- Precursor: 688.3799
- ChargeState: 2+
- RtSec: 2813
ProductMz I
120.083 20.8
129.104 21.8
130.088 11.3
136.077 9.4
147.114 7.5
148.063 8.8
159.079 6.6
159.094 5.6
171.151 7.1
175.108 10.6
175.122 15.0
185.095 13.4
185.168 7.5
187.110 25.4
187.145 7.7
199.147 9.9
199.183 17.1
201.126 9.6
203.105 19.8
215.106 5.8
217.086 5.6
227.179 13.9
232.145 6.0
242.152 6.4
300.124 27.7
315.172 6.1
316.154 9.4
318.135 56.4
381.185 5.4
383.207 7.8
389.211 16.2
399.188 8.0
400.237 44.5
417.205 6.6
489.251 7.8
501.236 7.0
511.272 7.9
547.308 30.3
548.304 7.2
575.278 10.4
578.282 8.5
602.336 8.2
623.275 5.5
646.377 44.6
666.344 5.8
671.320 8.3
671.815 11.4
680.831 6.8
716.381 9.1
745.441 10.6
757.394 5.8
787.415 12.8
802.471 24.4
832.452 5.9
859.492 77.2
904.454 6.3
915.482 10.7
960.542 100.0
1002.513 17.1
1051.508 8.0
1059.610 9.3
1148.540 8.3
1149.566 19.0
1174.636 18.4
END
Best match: ILFSQANIEANR (0.99)
Mods: none
Monoisotopic mass: 1374.7256 Da
Cleavages seen: 8 of 11
Order not shown by the fragments: E9-N11
Annotated peaks:
mz,ion
120.083,F immonium
175.122,y1
199.183,a2
227.179,b2
489.251,y4
602.336,y5
716.381,y6
757.394,b7-NH3
787.415,y7
915.482,y8
1002.513,y9
Looks chimeric with: TTDVTGGVVFPAGR/2 at m/z 688.87, with b2 203.105, y2 232.145, b3 318.135, y4 400.237, b4 417.205, y5 547.308, b6 575.278, y6 646.377, y8 802.471, y9 859.492, y10 960.542, y11 1059.610, y12 1174.636

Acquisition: enzyme=trypsin. Measured on Orbitrap Fusion (HCD).